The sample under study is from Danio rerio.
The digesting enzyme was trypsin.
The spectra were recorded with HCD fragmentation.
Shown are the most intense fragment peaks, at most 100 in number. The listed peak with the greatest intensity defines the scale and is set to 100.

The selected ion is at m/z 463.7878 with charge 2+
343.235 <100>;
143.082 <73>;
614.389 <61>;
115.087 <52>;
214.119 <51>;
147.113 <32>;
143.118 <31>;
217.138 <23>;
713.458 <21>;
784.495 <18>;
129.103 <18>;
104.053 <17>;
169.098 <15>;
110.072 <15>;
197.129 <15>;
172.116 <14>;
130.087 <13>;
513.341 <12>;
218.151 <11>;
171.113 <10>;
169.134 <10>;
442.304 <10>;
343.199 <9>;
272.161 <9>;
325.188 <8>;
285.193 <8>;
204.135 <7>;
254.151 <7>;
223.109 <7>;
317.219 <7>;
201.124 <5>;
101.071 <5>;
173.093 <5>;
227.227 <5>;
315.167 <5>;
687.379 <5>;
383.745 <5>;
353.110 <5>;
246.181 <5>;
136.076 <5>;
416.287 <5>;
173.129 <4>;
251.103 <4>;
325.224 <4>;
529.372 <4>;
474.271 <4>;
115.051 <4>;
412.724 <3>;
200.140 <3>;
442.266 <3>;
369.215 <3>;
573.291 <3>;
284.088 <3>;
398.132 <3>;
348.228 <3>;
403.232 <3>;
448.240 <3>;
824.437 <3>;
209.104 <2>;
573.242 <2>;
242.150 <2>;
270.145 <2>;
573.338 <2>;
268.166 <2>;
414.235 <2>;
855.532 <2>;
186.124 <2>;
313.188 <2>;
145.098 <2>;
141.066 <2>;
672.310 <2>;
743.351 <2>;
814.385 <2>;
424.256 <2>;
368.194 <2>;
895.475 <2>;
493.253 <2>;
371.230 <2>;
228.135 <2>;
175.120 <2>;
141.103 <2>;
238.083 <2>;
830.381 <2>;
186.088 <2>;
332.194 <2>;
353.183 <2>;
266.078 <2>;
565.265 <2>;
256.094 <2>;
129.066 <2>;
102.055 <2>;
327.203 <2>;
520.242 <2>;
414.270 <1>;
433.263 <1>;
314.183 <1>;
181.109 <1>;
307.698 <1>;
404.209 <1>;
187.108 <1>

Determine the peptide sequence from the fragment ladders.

The precursor sits at m/z 463.7878 with charge 2+, so the neutral mass is 925.561 Da.

y ladder as read from the C-terminus, with water plus a proton (19.018) as the base:
y1 147.113: +128.095 = K
y2 246.181: +99.068 = V
y3 343.235: +97.054 = P
y4 442.304: +99.069 = V
y5 513.341: +71.037 = A
y6 614.389: +101.048 = T
y7 713.458: +99.069 = V
y8 784.495: +71.037 = A
y9 855.532: +71.037 = A
Last y ion to whole peptide (MH+): 71.04 = A

Stepping through the b ions from the N-terminus, beginning from a proton (1.007):
b2 143.082: +142.075 = possibly A + A
b3 214.119: +71.037 = A
b4 313.188: +99.069 = V
b5 414.235: +101.047 = T

AAAVTAVPVK, calculated mass 925.560 Da, is the peptide that was matched.

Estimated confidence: 99%
Peak annotations:
* 115.087 = a2
* 129.103 = y1-H2O
* 130.087 = y1-NH3
* 143.082 = b2
* 143.118 = internal AV-CO
* 145.098 = internal TA-CO
* 147.113 = y1
* 169.134 = internal VP-CO
* 171.113 = internal AV
* 173.093 = internal TA
* 173.129 = internal VT-CO
* 186.124 = a3
* 197.129 = internal VP
* 201.124 = internal VT
* 214.119 = b3
* 242.150 = internal AAV
* 246.181 = y2
* 254.151 = internal AVT-H2O
* 268.166 = internal AVP
* 272.161 = internal AVT
* 285.193 = a4
* 307.698 = y6^2+
* 313.188 = b4
* 325.224 = y3-H2O
* 343.199 = internal AAVT
* 343.235 = y3
* 348.228 = y7-H2O^2+
* 369.215 = internal TAVP
* 371.230 = internal VTAV
* 383.745 = y8-H2O^2+
* 414.235 = b5
* 442.304 = y4
* 513.341 = y5
* 614.389 = y6
* 713.458 = y7
* 784.495 = y8
* 855.532 = y9